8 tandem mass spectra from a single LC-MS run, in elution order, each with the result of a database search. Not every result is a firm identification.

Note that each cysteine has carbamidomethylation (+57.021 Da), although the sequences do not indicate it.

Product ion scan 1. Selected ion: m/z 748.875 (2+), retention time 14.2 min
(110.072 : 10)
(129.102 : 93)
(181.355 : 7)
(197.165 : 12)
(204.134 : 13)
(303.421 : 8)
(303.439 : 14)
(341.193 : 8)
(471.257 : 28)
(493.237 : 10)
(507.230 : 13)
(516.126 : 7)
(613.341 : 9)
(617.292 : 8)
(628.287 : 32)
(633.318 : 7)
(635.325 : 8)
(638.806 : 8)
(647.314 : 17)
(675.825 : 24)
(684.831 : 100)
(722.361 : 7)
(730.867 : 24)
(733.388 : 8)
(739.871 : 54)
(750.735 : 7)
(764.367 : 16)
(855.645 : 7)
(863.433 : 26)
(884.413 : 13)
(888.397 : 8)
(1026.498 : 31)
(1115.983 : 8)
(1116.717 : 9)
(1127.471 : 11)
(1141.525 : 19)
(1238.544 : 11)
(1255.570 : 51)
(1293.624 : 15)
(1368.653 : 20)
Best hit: KINDYVEKGSHGK and a sodium ion in place of a proton (+21.982 Da), position not fixed by the fragments
Confidence in the match: 90%
Assignments: imm H (110.07), y1-18 (129.10), y2 (204.13), y3 (341.19), b4 (471.26), y6 (613.34), b5-17 (617.29), y11^2+ (628.29), b11-17^2+ (638.81), b11^2+ (647.31), b12^2+ (675.83), y12^2+ (684.83), b6 (733.39), p-18^2+ (739.87), y7 (764.37), y8 (863.43), b7 (884.41), y9 (1026.50), y10 (1141.53), y11-17 (1238.54), y11 (1255.57), b11 (1293.62), y12 (1368.65)

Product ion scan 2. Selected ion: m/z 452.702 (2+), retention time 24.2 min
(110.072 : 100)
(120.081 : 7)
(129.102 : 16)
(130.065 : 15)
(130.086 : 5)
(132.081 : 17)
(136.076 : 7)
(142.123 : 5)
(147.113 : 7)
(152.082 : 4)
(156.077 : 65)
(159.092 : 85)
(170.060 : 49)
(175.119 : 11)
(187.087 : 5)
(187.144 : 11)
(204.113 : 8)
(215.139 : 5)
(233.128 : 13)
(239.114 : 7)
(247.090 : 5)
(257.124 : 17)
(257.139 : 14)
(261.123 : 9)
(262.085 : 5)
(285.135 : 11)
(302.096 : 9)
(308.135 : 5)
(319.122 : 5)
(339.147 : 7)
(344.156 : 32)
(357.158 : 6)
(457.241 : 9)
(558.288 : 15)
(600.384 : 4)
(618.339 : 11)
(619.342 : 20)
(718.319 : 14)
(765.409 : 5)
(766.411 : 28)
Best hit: WCTISTH
Confidence in the match: 99%
Monoisotopic mass: 903.3909 Da
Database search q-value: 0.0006
Termini: one end was not made by the enzyme
Assignments: imm H (110.07), y1 (156.08), imm W (159.09), internal TI-28 (187.14), internal TI (215.14), y2-18 (239.11), y2 (257.12), internal CT (262.09), a2 (319.12), y3 (344.16), y4 (457.24), y5 (558.29), y6 (718.32)

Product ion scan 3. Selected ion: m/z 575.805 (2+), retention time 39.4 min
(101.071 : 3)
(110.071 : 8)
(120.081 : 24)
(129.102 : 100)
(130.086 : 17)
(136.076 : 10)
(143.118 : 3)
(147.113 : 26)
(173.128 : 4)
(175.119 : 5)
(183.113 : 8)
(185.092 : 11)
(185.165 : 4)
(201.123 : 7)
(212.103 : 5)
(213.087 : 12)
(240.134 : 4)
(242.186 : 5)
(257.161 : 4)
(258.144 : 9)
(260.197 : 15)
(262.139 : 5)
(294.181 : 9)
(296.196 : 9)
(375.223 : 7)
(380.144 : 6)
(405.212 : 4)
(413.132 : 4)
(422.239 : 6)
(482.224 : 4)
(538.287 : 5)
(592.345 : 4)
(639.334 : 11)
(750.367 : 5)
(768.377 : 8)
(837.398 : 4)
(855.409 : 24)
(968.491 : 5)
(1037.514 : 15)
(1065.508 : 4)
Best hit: LS[-18.0106]ISETYDLK
Confidence in the match: 90%
Monoisotopic mass: 1149.5918 Da
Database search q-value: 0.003
Assignments: y1-18 (129.10), y1-17 (130.09), imm Y (136.08), y1 (147.11), b2 (183.11), y2-18 (242.19), y2 (260.20), b3 (296.20), y3 (375.22), internal TYD (380.14), y4 (538.29), y5 (639.33), y6-18 (750.37), y6 (768.38), y7-18 (837.40), y7 (855.41), y8 (968.49), y9 (1037.51)

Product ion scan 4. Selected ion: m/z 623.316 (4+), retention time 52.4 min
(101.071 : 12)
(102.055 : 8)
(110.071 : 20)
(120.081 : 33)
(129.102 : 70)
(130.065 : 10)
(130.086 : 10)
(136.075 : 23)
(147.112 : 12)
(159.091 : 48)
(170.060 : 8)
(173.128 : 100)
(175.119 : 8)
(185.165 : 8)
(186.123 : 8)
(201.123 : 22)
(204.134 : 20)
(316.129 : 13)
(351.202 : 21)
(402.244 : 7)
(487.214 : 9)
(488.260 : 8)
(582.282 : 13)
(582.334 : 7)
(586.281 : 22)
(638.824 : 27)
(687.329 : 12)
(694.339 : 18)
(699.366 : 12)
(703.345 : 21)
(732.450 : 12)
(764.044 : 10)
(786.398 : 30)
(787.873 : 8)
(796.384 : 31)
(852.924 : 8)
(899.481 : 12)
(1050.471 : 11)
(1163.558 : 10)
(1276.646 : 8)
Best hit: TVGGKEDVIWELLN[-17.0265]HAQEHFGK
Confidence in the match: 40%
Also possible: TVGGKEDVIWELLNHAQ[-17.0265]EHFGK (30%); other (30%)
Localization is not certain.
Assignments (first sequence): imm Q (101.07), imm E (102.06), imm H (110.07), imm F (120.08), y1-18 (129.10), y1-17 (130.09), y1 (147.11), imm W (159.09), a2 (173.13), y2-18 (186.12), b2 (201.12), y2 (204.13), internal WE (316.13), y3 (351.20), y4 (488.26), y10^2+ (582.28), y11^2+ (638.82), b7 (687.33), y12-18^2+ (694.34), y12^2+ (703.35), y20^3+ (764.04), b8 (786.40), y13-17^2+ (787.87), y13^2+ (796.38), y14^2+ (852.92), b9 (899.48), y9 (1050.47), y10 (1163.56), y11 (1276.65)

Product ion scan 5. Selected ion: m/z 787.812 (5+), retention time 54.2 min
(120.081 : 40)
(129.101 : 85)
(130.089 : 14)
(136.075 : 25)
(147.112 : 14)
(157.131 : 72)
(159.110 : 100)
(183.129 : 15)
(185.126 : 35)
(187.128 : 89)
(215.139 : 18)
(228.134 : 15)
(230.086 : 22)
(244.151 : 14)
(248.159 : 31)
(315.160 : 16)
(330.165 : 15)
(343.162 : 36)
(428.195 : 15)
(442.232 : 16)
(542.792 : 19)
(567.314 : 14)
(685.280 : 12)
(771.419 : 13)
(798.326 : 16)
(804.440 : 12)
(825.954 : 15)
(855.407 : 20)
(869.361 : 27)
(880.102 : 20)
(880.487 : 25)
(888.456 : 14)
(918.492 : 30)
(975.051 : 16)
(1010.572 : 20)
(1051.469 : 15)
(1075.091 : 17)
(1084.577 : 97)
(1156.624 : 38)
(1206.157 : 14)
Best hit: AISN[-17.0265]NEADAVTLDGGLVYEAGLKPNNLKPVVAEFHGTK
Confidence in the match: 20%
Also possible: AISNN[-17.0265]EADAVTLDGGLVYEAGLKPNNLKPVVAEFHGTK (20%); other (60%)
Localization is not certain.
Assignments (first sequence): imm F (120.08), y1-18 (129.10), imm Y (136.08), y1 (147.11), a2 (157.13), b2 (185.13), internal TL (215.14), internal NL (228.13), y2 (248.16), internal TLD (330.17), internal LDGG (343.16), y10^2+ (542.79), y21^3+ (771.42), b8 (798.33), y22^3+ (804.44), y15^2+ (825.95), b9 (869.36), y8 (888.46), y26^3+ (918.49), y18^2+ (975.05), y19^2+ (1010.57), b11-18 (1051.47), y20^2+ (1075.09), y10 (1084.58), y21^2+ (1156.62), y22^2+ (1206.16)

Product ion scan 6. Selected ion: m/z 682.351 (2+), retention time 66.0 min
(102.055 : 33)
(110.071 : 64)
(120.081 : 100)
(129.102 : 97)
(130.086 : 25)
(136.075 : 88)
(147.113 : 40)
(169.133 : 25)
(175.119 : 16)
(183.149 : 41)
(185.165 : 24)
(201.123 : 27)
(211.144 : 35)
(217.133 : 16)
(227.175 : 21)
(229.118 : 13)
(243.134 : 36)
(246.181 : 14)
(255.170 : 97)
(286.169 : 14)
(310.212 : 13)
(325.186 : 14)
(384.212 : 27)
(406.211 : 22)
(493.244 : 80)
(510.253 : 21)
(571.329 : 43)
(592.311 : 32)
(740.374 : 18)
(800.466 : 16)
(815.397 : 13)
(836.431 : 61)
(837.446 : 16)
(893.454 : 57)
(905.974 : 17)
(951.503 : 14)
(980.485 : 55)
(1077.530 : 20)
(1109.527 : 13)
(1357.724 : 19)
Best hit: [+27.9949]-ILESGPFVSCVK
Confidence in the match: 85%
Also possible: other (15%)
Monoisotopic mass: 1362.6853 Da
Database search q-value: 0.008
Assignments: imm E (102.06), imm F (120.08), y1-18 (129.10), y1-17 (130.09), y1 (147.11), a2 (227.18), internal LE (243.13), y2 (246.18), b2 (255.17), b3 (384.21), y3 (406.21), y4 (493.24), b5-18 (510.25), y5 (592.31), y7 (836.43), y8 (893.45), y9 (980.49), y10 (1109.53)

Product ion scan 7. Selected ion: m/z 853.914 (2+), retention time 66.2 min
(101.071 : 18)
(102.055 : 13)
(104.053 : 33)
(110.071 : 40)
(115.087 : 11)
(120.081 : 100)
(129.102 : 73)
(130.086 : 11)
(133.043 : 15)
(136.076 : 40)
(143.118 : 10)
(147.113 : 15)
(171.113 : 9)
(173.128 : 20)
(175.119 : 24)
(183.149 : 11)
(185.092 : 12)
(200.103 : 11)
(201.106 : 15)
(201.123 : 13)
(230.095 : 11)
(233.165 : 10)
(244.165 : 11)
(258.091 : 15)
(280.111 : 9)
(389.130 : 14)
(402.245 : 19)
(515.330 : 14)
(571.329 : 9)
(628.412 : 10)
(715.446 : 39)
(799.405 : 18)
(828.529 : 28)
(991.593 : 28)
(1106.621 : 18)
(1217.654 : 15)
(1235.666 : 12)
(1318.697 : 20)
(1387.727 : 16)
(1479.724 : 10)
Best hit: MPCT[-18.0106]EDYLSLILNR
Confidence in the match: 70%
Also possible: MPCTE[-18.0106]DYLSLILNR (15%)
Localization is not certain.
Assignments (first sequence): imm E (102.06), imm M (104.05), imm C(cam) (133.04), imm Y (136.08), internal LS-28 (173.13), y1 (175.12), a2 (201.11), internal LS (201.12), internal PC-28 (230.10), internal PC (258.09), b3 (389.13), y3 (402.25), y4 (515.33), y5 (628.41), y6 (715.45), y7 (828.53), y8 (991.59), y9 (1106.62), y10-18 (1217.65), y10 (1235.67), y11 (1318.70)

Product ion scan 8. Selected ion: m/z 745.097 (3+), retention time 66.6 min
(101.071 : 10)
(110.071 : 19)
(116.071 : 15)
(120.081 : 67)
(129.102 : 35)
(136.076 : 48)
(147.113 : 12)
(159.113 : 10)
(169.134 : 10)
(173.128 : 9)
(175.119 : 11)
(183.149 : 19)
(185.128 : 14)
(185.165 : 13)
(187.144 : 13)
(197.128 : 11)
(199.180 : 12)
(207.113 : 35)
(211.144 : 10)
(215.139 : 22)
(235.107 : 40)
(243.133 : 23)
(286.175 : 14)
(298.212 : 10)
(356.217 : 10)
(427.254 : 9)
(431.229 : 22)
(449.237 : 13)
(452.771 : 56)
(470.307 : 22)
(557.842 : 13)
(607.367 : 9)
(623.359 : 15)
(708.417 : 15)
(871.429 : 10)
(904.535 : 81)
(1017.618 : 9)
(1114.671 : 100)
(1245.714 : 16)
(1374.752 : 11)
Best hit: AYITIALLEMPLPVTHPVVR
Confidence in the match: 99%
Monoisotopic mass: 2232.2704 Da
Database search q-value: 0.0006
Termini: one end was not made by the enzyme
Assignments: imm H (110.07), imm Y (136.08), internal PV-28 (169.13), y1 (175.12), internal PL-28 (183.15), internal IA (185.13), internal IT-28 (187.14), internal PV (197.13), a2 (207.11), internal PL (211.14), internal IT (215.14), b2 (235.11), internal LE (243.13), internal TIA (286.18), internal IAL (298.21), internal LLE (356.22), internal ALLE (427.25), b4-18 (431.23), b4 (449.24), y8^2+ (452.77), y4 (470.31), y10^2+ (557.84), y5 (607.37), y11^2+ (623.36), y6 (708.42), y8 (904.54), y9 (1017.62), y10 (1114.67), y11 (1245.71), y12 (1374.75)

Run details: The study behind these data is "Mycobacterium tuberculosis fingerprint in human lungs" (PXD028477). Species in the dataset: Homo sapiens and Mycobacterium tuberculosis H37Rv. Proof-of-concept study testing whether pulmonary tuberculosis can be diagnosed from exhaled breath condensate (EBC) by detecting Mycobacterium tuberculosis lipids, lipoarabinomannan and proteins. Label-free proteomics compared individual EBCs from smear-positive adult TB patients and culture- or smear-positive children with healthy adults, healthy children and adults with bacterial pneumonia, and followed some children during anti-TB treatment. Sample details: material: exhaled breath condensate; extract: total protein, trypsin digest. Proteins were digested with trypsin. Instrument for these spectra: Q Exactive HF-X.